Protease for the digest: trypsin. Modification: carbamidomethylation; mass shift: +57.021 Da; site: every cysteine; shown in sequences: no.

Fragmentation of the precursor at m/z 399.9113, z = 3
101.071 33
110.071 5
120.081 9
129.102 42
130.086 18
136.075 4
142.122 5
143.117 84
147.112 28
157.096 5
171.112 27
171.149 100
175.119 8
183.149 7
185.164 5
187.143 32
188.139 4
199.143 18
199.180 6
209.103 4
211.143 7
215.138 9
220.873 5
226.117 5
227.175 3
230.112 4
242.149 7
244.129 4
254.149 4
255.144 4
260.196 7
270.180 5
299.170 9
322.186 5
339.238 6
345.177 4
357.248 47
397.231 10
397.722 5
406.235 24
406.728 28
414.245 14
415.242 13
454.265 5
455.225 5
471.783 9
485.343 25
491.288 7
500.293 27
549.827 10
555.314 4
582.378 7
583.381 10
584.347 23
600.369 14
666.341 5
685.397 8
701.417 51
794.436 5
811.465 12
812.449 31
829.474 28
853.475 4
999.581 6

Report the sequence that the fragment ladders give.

The precursor, m/z 399.9113 with charge state 3+, has neutral mass 1196.712 Da.

y ions, from the C-terminus, starting at water plus a proton (19.018):
y1 147.112: +128.094 = K
y2 260.196: +113.084 = L/I
y3 357.248: +97.052 = P
y4 485.343: +128.095 = K
y5 600.369: +115.026 = D
y6 701.417: +101.048 = T
y7 829.474: +128.057 = Q
y9 999.581: +170.107 = a gap that fits A + V, or G + L/I (order open)
How far from the last y ion to MH+? 198.14 = a mass that would fit V + V

Result: [198.14 Da][170.107 Da]QTDKPLK, incomplete where a mass is shown. Any L could be I.

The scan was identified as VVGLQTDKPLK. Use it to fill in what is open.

Gap 198.14 -> VV (198.137)
Gap 170.107 -> GL (170.106)
Total: 1196.713 Da calculated, 1196.712 Da from the precursor.

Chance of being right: 0.99
Labelled peaks: {"101.071": "immonium Q", "129.102": "y1-H2O+", "130.086": "y1-NH3+", "143.117": "internal-GL-CO", "147.112": "y1+", "157.096": "internal-VG", "171.112": "internal-GL", "171.149": "a2+", "183.149": "internal-PL-CO", "199.143": "b2+", "211.143": "internal-PL", "230.112": "internal-QT", "242.149": "internal-LQ", "244.129": "internal-DK", "260.196": "y2+", "270.180": "internal-VGL", "299.170": "internal-GLQ", "339.238": "y3-H2O+", "345.177": "internal-TDK", "357.248": "y3+", "406.235": "y7-H2O++", "406.728": "y7-NH3++", "415.242": "y7++", "454.265": "internal-DKPL", "471.783": "y8++", "485.343": "y4+", "491.288": "y9-H2O++", "500.293": "y9++", "549.827": "y10++", "600.369": "y5+", "701.417": "y6+", "811.465": "y7-H2O+", "812.449": "y7-NH3+", "829.474": "y7+", "999.581": "y9+"}